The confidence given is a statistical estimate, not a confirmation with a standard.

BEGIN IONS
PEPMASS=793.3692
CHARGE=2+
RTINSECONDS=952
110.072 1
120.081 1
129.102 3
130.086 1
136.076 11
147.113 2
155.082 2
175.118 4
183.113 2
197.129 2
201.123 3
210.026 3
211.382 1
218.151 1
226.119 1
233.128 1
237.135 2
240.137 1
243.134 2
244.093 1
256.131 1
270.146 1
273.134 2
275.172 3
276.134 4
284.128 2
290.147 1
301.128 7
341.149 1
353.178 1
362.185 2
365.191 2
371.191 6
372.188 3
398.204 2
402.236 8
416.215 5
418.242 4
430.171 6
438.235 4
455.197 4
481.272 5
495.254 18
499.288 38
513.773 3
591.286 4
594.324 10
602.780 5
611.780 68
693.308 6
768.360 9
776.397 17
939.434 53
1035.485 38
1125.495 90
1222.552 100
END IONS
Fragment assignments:
- 147.113: y1 +K
- 218.151: y2 +A
- 275.172: y3 +G
- 438.235: y4 +Y
- 495.254: y5 +G
- 594.324: y6 +V
- 939.434: y9 +GNC[Propionamide]
- 1125.495: y11 +GE
- 1222.552: y12 +P
- 611.780: y12^2
- 693.308: y13^2 +Y
- 201.123: b2 +VT
- 129.102: y1-H2O
- 130.086: y1-NH3
- 602.780: y12-H2O^2
- 183.113: b2-H2O
- 155.082: int. PG
- 244.093: int. GEG
- 136.076: imm(Y)
Putative peptide: VTYPGEGNC[Propionamide]VGYGAK
Confidence in the match: moderate, 75%
Precursor neutral mass: 1584.724 Da

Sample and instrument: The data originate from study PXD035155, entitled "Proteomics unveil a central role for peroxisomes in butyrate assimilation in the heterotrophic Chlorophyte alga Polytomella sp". This one is from Polytomella sp. SAG 198.80. Experimental condition: strain: SAG 198.80; material: cells; medium: HBP medium with butyrate (1 gC/L); time: exponential growth phase. Protein cleavage by trypsin. For these measurements the instrument was Q Exactive HF.